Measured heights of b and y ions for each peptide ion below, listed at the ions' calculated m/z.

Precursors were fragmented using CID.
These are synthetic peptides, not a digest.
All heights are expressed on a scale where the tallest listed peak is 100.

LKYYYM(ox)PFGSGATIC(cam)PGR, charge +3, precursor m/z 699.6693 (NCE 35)
232.140 1 y2
242.186 11 b2
245.116 11 y4++
301.658 4 y5++
329.193 33 y3
352.181 10 y6++
366.192 4 b5++
387.700 9 y7++
405.250 11 b3
416.211 9 y8++
488.236 21 b7++
488.237 21 y10++
489.224 84 y4
561.770 20 b8++
561.772 20 y11++
568.313 32 b4
590.281 13 b9++
602.308 79 y5
610.298 67 y12++
633.797 52 b10++
662.308 63 b11++
683.816 100 y13++
703.356 4 y6
731.376 36 b5
748.350 23 b13++
765.347 37 y14++
774.393 27 y7
804.892 52 b14++
831.414 30 y8
846.879 18 y15++
878.412 55 b6
884.907 16 b15++
918.446 29 y9
928.411 74 y16++
933.434 8 b16++
961.944 14 b17++
975.464 35 b7
975.468 35 y10
992.458 18 y17++
1122.533 12 b8
1122.536 12 y11
1179.554 2 b9
1219.589 2 y12
1266.586 3 b10
1323.608 2 b11
1394.645 5 b12
1608.777 1 b14
1692.751 1 y15

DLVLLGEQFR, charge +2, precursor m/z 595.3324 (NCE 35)
175.119 1 y1
229.118 12 b2
318.659 1 y5++
322.187 10 y2
328.187 26 b3
375.201 1 y6++
441.271 27 b4
450.246 7 y3
481.277 15 y8++
537.819 1 y9++
554.355 62 b5
579.289 13 y4
611.376 8 b6
636.310 100 y5
740.419 6 b7
749.394 38 y6
862.478 36 y7
868.477 8 b8
961.547 5 y8
1015.546 6 b9
1074.631 1 y9

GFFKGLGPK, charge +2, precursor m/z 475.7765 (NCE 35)
147.113 7 y1
205.097 16 b2
236.150 1 y5++
244.166 15 y2
269.145 1 b5++
300.197 2 y6++
301.187 39 y3
352.166 9 b3
354.197 1 b7++
373.732 100 y7++
414.271 6 y4
447.266 30 y8++
471.293 26 y5
480.261 1 b4
537.282 4 b5
599.388 56 y6
650.366 21 b6
707.388 22 b7
746.456 77 y7
804.440 6 b8

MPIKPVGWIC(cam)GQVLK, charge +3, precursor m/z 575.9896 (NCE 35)
180.136 1 y3++
229.101 2 b2
235.643 1 b4++
244.166 2 y4++
260.197 3 y2
272.676 1 y5++
284.170 1 b5++
333.704 1 b6++
342.185 6 b3
359.265 3 y3
362.215 1 b7++
455.254 1 b8++
470.280 4 b4
487.324 2 y4
511.796 23 b9++
530.784 2 y9++
544.345 31 y5
567.332 4 b5
580.318 1 y10++
591.812 5 b10++
628.845 4 y11++
666.401 4 b6
684.352 4 b12++
692.892 6 y12++
704.376 99 y6
723.422 6 b7
733.886 5 b13++
749.434 37 y13++
790.428 12 b14++
797.961 100 y14++
817.460 24 y7
909.502 26 b8
1003.539 1 y8
1022.586 9 b9
1060.561 1 y9
1159.629 1 y10
1182.616 1 b10
1239.638 1 b11
1256.682 4 y11
1367.696 1 b12
1384.777 1 y12
1497.861 1 y13

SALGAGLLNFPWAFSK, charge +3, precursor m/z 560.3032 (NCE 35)
159.076 1 b2
191.110 1 y3++
234.145 1 y2
272.160 5 b3
319.668 1 y5++
329.182 1 b4
368.195 11 y6++
381.213 2 y3
400.219 5 b5
441.729 6 y7++
452.250 2 y4
457.241 1 b6
498.751 6 y8++
555.293 1 y9++
570.325 5 b7
611.835 1 y10++
638.330 3 y5
640.345 8 y11++
675.864 4 y12++
683.409 4 b8
704.375 45 y13++
735.382 31 y6
760.917 100 y14++
796.435 2 y15++
797.452 13 b9
882.451 5 y7
944.520 4 b10
996.494 4 y8
1041.573 1 b11
1109.578 1 y9

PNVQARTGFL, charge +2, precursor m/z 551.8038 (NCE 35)
212.103 43 b2
279.170 7 y2
297.174 1 y5++
311.171 28 b3
333.688 2 b6++
336.192 1 y3
384.212 2 b7++
396.722 1 y7++
412.722 4 b8++
437.239 15 y4
439.230 12 b4
446.256 18 y8++
486.257 26 b9++
503.277 1 y9++
510.267 6 b5
593.341 23 y5
664.378 58 y6
666.368 23 b6
767.416 4 b7
792.436 63 y7
824.437 9 b8
891.505 100 y8
971.506 6 b9
1005.548 16 y9

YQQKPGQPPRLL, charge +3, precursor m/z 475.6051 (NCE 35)
201.147 1 y3++
245.186 1 y2
274.645 1 b4++
292.129 22 b2
298.200 15 y5++
351.682 1 b6++
362.229 1 y6++
401.287 1 y3
415.711 12 b7++
420.188 3 b3
439.266 5 y8++
464.238 32 b8++
498.340 6 y4
503.314 13 y9++
548.283 1 b4
567.343 100 y10++
590.815 1 b10++
595.393 32 y5
631.372 9 y11++
645.336 1 b5
647.357 1 b11++
702.357 1 b6
723.451 1 y6
780.473 1 y7
830.416 4 b7
877.525 7 y8
927.468 1 b8
1005.620 1 y9

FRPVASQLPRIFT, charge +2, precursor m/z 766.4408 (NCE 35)
267.134 4 y2
304.177 21 b2
380.218 3 y3
393.716 1 b7++
401.230 1 b3
437.761 1 y7++
450.259 1 b8++
481.277 1 y8++
500.298 2 b4
516.795 1 y9++
536.319 2 y4
566.330 1 y10++
571.335 4 b5
576.835 33 b10++
614.856 7 y11++
633.372 22 y5
633.378 22 b11++
658.367 1 b6
746.456 6 y6
786.426 7 b7
874.515 5 y7
899.510 28 b8
961.547 30 y8
996.562 1 b9
1032.584 27 y9
1131.652 2 y10
1152.664 1 b10
1228.705 100 y11
1265.748 1 b11
1412.816 1 b12

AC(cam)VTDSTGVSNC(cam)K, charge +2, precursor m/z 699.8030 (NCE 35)
232.075 15 b2
307.143 10 y2
331.143 16 b3
383.182 1 y7++
421.186 22 y3
432.191 10 b4
484.211 2 y9++
508.218 100 y4
534.735 1 y10++
547.218 17 b5
584.269 7 y11++
607.287 12 y5
634.250 8 b6
664.284 48 y12++
664.308 48 y6
735.298 9 b7
765.356 24 y7
792.319 5 b8
852.388 37 y8
891.388 47 b9
967.415 35 y9
978.420 12 b10
1068.463 85 y10
1092.463 5 b11
1167.531 44 y11
1252.493 5 b12

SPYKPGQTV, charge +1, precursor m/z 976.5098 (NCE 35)
347.193 1 y3
348.155 11 b3
476.250 24 b4
501.267 100 y5
573.303 4 b5
629.362 86 y6
630.325 6 b6
758.383 37 b7
792.425 29 y7
859.431 24 b8
889.478 3 y8

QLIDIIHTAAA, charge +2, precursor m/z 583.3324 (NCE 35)
232.129 1 y3
242.150 14 b2
292.164 1 y6++
333.177 6 y4
355.234 12 b3
406.219 1 y8++
417.248 1 b7++
462.761 10 y9++
467.771 4 b8++
470.236 41 y5
470.261 41 b4
503.290 33 b9++
519.303 1 y10++
538.809 100 b10++
583.320 1 y6
583.345 1 b5
696.404 20 y7
696.429 20 b6
811.431 36 y8
833.488 5 b7
924.515 34 y9
934.536 2 b8
1005.573 13 b9
1037.599 1 y10
1076.610 1 b10

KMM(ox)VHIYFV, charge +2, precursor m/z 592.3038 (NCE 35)
253.627 1 b4++
260.143 1 b2
265.155 15 y2
322.156 1 b5++
378.698 7 b6++
389.218 1 y6++
407.178 1 b3
428.218 8 y3
460.230 35 b7++
462.736 2 y7++
506.247 4 b4
528.256 1 y8++
533.764 100 b8++
541.302 3 y4
643.305 10 b5
678.361 5 y5
756.390 26 b6
777.429 2 y6
919.453 30 b7
924.465 2 y7
1055.505 4 y8
1066.521 1 b8